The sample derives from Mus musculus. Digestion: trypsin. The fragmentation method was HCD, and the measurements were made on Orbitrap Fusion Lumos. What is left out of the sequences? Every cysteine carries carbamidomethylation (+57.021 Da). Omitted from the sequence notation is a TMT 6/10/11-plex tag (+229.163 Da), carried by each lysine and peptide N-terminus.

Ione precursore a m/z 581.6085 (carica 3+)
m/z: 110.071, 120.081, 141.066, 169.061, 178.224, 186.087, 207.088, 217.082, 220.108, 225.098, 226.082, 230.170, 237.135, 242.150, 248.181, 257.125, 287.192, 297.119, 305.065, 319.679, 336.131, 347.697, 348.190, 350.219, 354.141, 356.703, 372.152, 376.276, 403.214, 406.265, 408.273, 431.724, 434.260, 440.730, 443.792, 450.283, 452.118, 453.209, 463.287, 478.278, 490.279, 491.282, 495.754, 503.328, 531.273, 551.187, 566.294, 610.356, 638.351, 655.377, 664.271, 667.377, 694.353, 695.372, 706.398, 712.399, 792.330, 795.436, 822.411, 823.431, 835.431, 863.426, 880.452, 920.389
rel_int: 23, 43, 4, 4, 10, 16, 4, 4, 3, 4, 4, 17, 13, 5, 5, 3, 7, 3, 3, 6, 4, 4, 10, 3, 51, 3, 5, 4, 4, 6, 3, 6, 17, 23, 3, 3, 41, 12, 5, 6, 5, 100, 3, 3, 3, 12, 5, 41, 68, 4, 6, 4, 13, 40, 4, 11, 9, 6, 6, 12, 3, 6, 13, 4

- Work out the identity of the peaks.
  y3: 452.118
y4: 551.187
y5: 664.271
y7: 792.330
y9: 920.389
b1: 287.192
b2: 434.260
b3: 491.282
b4: 638.351
b5: 695.372
b6: 823.431
b7: 880.452
y2-H3PO4: 217.082
y3-H3PO4: 354.141
y4-H3PO4: 453.209
y5-H3PO4: 566.294
y7-H3PO4: 694.353
y9-H3PO4: 822.411
b7-NH3: 863.426
a2: 406.265
a3: 463.287
a4: 610.356
a5: 667.377
a6: 795.436
int GQ: 186.087
int VH: 237.135
int GAL: 242.150
int QGA: 257.125
int HS[Phospho]: 305.065
int LVH: 350.219
Imm-H: 110.071
Imm-F: 120.081
whole tag: 230.170

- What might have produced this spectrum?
  GFGFGQGAGALVHS[Phospho]E
P(correct): 0.99

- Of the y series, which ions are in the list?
  y3, y4, y5, y7 and y9.

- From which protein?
  Cysteine and glycine-rich protein 1 (Csrp1, P97315), residues 179 to 193.

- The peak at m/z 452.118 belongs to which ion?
  The ion at m/z 452.118 is y3, corresponding to the last 3 residues (HSE), charge 1+.

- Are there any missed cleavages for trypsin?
  The peptide contains none.